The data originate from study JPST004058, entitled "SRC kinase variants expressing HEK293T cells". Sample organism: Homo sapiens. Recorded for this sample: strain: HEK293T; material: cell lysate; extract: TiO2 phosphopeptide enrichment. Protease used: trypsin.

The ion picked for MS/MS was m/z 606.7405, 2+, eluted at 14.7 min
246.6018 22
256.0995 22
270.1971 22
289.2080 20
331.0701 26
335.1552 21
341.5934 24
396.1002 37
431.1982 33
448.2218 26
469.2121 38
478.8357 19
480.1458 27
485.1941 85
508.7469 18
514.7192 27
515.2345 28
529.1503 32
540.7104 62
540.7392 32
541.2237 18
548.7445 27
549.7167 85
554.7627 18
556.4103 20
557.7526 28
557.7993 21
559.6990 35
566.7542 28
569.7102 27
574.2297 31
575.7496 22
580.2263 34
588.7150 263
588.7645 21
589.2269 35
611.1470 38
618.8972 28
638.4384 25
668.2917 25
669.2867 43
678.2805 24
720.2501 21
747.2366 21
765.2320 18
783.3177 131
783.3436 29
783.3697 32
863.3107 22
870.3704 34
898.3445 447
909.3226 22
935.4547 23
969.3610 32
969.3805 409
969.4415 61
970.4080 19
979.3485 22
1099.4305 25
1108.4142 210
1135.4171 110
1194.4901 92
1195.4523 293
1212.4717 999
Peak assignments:
668.2917: y4
783.3177: y5 +D
898.3445: y6 +D
969.3805: y7 +A
485.1941: y7++
549.7167: y8++ +E
540.7104: y8-H2O++
557.7526: precursor-H3PO4++
1212.4717: precursor
611.1470: internal DDY(+79.97)H
Peptide candidates:
#1 NEADDY(+79.97)HLR (confidence 0.99)
Modified residues: phosphorylation on Y6; Chemical formula: C47H70N15O21P; Monoisotopic mass: 1211.4608 Da; Explained intensity: 50%; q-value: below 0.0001; Protein: Intraflagellar transport-associated protein (IFTAP, Q86VG3); Measured neutral mass: 1211.466 Da; Residues whose order the peaks leave open: Y6-R9